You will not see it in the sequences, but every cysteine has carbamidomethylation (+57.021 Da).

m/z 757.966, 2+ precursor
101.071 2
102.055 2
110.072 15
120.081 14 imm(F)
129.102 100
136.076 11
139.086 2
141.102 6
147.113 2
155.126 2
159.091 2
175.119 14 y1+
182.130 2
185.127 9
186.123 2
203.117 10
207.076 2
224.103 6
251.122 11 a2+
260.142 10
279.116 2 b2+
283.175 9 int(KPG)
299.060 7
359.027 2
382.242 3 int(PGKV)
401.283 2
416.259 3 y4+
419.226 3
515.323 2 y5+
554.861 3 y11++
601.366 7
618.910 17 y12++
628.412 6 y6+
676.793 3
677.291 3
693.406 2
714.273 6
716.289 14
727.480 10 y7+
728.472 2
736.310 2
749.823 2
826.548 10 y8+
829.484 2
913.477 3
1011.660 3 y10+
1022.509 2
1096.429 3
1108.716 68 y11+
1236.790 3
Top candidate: FMKPGKVVLVLAGR [very strong]
Modifications: none
Molecular formula: C71H123N19O15S
Calculated mass: 1513.9167 Da
Explained intensity: 41%
Backbone bonds with an ion: 9 of 13
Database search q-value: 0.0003
Protein match: Large ribosomal subunit protein eL27 (RPL27, P61353)
Location: 4-17
Species: Homo sapiens

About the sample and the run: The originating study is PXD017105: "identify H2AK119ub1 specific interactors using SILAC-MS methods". In terms of species, the sample is from Homo sapiens. Conditions of this sample: strain: HEK293T; material: nuclear extract pull-down; extract: mononucleosome pull-down, in-gel digest; bait: H2AK119ub1 mononucleosome and unmodified H2A mononucleosome mixed. Digestion enzyme: trypsin. Instrument = Q Exactive; fragmentation = HCD.